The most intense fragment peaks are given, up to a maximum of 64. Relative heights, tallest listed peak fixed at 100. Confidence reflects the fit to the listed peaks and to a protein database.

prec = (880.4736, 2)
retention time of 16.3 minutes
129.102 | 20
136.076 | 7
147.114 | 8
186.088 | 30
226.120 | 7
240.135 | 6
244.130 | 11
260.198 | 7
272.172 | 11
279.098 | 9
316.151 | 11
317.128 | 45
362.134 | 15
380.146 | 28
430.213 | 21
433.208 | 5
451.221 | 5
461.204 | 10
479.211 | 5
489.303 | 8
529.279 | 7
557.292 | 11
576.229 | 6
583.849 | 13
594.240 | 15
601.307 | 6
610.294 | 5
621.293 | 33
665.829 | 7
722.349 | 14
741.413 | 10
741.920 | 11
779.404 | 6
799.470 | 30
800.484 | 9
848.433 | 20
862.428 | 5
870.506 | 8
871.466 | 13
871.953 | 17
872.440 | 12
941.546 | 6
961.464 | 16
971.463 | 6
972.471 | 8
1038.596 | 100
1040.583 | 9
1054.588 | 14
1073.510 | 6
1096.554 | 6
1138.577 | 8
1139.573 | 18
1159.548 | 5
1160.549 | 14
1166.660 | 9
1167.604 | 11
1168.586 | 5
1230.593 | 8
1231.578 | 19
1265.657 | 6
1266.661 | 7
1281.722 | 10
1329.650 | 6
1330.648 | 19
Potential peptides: no reliable match
Neutral mass: 1758.933 Da

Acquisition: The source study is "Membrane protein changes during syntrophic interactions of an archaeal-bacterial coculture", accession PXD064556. The study's record names Nitratidesulfovibrio vulgaris str. Hildenborough and Methanococcus maripaludis S2. Digestion enzyme: trypsin. MS instrument: Orbitrap Exploris 480 | fragmentation: HCD.